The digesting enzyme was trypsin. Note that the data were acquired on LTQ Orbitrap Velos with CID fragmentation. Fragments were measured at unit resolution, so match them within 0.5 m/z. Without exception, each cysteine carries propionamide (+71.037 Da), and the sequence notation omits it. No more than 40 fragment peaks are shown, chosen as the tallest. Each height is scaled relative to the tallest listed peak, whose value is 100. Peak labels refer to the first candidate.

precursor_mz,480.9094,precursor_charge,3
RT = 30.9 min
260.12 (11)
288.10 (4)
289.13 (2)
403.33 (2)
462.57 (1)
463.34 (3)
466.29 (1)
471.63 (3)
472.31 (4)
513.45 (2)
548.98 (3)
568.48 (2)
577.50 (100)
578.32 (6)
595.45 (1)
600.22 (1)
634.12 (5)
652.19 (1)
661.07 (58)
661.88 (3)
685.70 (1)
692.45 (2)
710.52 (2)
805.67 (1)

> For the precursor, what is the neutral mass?
Subtract 1.00728 from the m/z and multiply the result by 3: 1439.706 Da.

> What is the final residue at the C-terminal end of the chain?
That is lysine (K).

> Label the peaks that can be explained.
y5 = 710.52 | y9^2+ = 548.98 | y10^2+ +G = 577.50 | y11^2+ +I = 634.12 | b2 +CI = 288.10 | y10-H2O^2+ = 568.48 | a2 = 260.12

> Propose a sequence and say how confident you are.
CIGATTLDEYRK
Reliability: near certain

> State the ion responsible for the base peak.
m/z 577.50 corresponds to y10^2+, i.e. the last 10 residues (GATTLDEYRK), charge 2+.

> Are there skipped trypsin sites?
Count: 1. Location: after R11.

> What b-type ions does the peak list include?
b2.

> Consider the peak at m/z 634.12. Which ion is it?
That peak, m/z 634.12, is y11^2+: the last 11 residues (IGATTLDEYRK), charge 2+.